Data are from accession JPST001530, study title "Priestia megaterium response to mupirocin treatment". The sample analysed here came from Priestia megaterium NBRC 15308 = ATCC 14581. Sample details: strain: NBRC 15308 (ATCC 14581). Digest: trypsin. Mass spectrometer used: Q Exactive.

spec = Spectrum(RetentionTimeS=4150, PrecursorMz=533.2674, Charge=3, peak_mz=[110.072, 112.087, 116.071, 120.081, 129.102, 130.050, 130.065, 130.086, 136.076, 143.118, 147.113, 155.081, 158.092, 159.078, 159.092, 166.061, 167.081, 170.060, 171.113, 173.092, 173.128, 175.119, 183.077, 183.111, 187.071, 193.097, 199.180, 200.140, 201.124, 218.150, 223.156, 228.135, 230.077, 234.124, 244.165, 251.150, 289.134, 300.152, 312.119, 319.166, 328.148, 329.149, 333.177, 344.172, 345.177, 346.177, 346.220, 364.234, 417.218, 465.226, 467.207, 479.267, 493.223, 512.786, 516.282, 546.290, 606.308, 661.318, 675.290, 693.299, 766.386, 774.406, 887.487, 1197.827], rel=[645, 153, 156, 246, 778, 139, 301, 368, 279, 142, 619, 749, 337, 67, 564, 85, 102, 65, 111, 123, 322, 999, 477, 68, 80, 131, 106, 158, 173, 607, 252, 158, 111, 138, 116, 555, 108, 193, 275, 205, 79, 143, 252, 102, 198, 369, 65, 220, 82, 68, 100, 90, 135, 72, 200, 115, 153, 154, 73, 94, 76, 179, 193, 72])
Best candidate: EAEMLHLIDNVDAK, 99%
PTMs: none
Formula: C68H112N18O24S
Precursor mass error: -0.9 ppm
Matched intensity: 39%
Backbone bonds with an ion: 7 of 13
Neutral mass: 1596.780 Da
Explained peaks: 147.113: y_1, 218.150: y_2, 333.177: y_3, 546.290: y_5, 661.318: y_6, 774.406: y_7, 887.487: y_8, 129.102: y_1-H2O, 130.086: y_1-NH3, 200.140: y_2-H2O, 201.124: y_2-NH3, 183.077: b_2-H2O, 312.119: b_3-H2O, 693.299: b_6-H2O, 173.092: a_2, 329.149: internal DNV, 364.234: internal LHL, 479.267: internal HLID, 110.072: immonium H